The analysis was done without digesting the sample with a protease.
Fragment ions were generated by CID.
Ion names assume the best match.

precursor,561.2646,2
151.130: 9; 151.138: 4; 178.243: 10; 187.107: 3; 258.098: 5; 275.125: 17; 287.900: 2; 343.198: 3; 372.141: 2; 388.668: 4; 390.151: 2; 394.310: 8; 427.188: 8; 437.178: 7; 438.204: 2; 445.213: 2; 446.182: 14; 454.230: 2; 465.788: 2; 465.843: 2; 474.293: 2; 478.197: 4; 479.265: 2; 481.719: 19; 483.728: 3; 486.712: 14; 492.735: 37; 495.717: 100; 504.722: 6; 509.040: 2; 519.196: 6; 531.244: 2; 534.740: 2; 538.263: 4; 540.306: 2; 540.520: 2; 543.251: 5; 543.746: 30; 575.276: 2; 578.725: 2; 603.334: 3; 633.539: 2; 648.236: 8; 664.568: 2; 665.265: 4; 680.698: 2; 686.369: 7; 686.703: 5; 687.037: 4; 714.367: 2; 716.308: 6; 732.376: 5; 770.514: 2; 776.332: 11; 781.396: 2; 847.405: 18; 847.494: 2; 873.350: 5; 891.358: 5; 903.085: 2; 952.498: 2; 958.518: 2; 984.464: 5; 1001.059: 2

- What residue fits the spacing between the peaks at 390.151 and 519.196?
  The interval measures 129.045 and matches glutamate (E), residue mass 129.043.

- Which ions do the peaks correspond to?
  474.293 y4, 603.334 y5 +E, 732.376 y6 +E, 847.405 y7 +D, 984.464 y8 +H, 492.735 y8^2+, 275.125 b2 +HH, 390.151 b3 +D, 519.196 b4 +E, 648.236 b5 +E, 776.332 b6 +K, 388.668 b6^2+, 891.358 b7 +D, 446.182 b7^2+, 495.717 b8^2+ +V, 714.367 y6-H2O, 483.728 y8-H2O^2+, 372.141 b3-H2O, 873.350 b7-H2O, 437.178 b7-H2O^2+, 486.712 b8-H2O^2+, 343.198 int. KDV

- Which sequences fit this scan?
  HHDEEKDVI
Certainty: near certain, 99%
Other contenders: n/a

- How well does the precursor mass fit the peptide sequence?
  Theory gives m/z 561.2647; the error is then -0.2 ppm.